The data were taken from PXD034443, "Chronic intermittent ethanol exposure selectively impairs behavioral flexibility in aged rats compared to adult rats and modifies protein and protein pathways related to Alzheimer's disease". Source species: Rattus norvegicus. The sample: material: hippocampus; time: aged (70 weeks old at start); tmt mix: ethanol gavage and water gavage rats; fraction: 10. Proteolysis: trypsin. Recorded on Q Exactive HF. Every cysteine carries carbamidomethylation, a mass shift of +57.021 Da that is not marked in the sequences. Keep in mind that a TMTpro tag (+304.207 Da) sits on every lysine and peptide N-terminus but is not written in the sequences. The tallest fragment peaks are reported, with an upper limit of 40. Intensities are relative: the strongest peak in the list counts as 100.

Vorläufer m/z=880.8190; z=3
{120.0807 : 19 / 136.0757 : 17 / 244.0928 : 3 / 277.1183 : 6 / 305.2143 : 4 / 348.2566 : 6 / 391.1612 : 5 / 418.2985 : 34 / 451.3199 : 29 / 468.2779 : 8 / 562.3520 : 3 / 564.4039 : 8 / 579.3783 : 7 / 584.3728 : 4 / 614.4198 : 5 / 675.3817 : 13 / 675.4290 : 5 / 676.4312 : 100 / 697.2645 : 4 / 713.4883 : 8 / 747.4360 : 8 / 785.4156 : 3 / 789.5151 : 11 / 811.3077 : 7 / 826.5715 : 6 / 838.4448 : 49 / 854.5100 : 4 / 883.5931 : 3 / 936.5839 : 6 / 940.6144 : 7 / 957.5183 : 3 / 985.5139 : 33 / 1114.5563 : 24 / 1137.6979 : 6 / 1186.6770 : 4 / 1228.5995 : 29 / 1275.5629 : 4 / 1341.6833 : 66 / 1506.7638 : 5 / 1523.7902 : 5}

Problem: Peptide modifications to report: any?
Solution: None to report.

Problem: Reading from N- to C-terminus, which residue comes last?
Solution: K, that is, lysine.

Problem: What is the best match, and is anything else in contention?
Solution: LPCYFENLLSYFLPQK
Chance of being right: 0.99

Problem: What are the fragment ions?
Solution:
120.0807 → immonium F
136.0757 → immonium Y
244.0928 → internal EN
277.1183 → internal FE
305.2143 → cleaved tag
391.1612 → internal FEN
418.2985 → b1
451.3199 → y1
562.3520 → y2-17
579.3783 → y2
675.3817 → b3
676.4312 → y3
697.2645 → internal PCYFE
789.5151 → y4
811.3077 → internal PCYFEN
838.4448 → b4
936.5839 → y5
957.5183 → a5
985.5139 → b5
1114.5563 → b6
1186.6770 → y7
1228.5995 → b7
1341.6833 → b8
1523.7902 → b10-18